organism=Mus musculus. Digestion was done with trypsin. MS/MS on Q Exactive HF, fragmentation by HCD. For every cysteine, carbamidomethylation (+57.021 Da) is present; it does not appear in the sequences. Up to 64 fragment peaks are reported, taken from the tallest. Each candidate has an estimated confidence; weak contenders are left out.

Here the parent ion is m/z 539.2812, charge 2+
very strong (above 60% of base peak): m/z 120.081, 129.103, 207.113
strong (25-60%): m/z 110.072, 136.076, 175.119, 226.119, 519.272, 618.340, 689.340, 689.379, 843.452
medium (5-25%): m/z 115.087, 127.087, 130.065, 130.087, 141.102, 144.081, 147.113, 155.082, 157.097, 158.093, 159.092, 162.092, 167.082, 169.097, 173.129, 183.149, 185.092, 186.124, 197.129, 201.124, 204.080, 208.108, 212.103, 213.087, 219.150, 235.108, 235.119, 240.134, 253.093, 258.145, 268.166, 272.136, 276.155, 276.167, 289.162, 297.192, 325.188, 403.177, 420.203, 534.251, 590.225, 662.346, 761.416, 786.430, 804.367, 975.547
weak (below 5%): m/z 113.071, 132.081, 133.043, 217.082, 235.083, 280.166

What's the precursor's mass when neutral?
Multiplying (m/z − 1.00728) by 2 gives a neutral mass of 1076.548 Da.

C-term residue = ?
Arginine [R].

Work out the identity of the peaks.
175.12 is y(1), 289.16 is y(2), 420.20 is y(3), 519.27 is y(4), 618.34 is y(5), 689.38 is y(6), 786.43 is y(7), 843.45 is y(8), 235.11 is b(2), 158.09 is y(1)-NH3, 272.14 is y(2)-NH3, 403.18 is y(3)-NH3, 207.11 is a(2), 127.09 is internal-GP-CO, 141.10 is internal-PA-CO, 155.08 is internal-GP, 169.10 is internal-PA, 226.12 is internal-GPA, 268.17 is internal-PAV, 325.19 is internal-GPAV, 120.08 is imm F

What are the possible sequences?
SFGPAVVMNR
Estimated confidence: very strong, 99%
Could also be: nothing close